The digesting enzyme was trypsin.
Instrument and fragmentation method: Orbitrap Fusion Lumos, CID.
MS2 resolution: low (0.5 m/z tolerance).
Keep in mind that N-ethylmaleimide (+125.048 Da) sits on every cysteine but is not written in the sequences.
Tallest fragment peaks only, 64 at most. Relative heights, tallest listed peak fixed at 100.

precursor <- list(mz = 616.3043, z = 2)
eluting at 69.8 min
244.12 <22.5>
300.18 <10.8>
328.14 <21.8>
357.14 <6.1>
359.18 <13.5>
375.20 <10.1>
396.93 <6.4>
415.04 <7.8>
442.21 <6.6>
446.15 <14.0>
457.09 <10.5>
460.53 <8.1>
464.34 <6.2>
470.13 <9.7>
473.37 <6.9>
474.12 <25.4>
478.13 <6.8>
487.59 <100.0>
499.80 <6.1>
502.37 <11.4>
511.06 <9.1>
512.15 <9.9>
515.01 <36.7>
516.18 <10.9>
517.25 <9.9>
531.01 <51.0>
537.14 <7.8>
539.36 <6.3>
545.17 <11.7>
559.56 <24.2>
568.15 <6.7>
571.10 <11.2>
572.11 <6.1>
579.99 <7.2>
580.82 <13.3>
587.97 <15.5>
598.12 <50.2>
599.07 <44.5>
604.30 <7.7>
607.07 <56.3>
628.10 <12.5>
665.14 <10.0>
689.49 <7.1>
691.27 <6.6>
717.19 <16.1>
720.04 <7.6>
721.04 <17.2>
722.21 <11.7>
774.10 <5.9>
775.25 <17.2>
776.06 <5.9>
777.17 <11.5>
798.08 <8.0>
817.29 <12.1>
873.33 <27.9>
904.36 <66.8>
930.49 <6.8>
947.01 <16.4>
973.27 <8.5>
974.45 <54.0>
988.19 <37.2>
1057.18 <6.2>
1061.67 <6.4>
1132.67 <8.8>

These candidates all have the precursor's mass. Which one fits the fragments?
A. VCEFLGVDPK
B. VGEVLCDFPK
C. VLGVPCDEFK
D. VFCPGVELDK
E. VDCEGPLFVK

A: VCEFLGVDPK.

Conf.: confident
Ion assignments:
ion	m/z
y2	244.12
y3	359.18
y5	515.01
y6	628.10
y7	775.25
y8	904.36
b2	328.14
b3	457.09
b4	604.30
b5	717.19
b6	774.10
b7	873.33
b8	988.19
a2	300.18
parent-H2O^2	607.07
y5 isotope	516.18
y7 isotope	776.06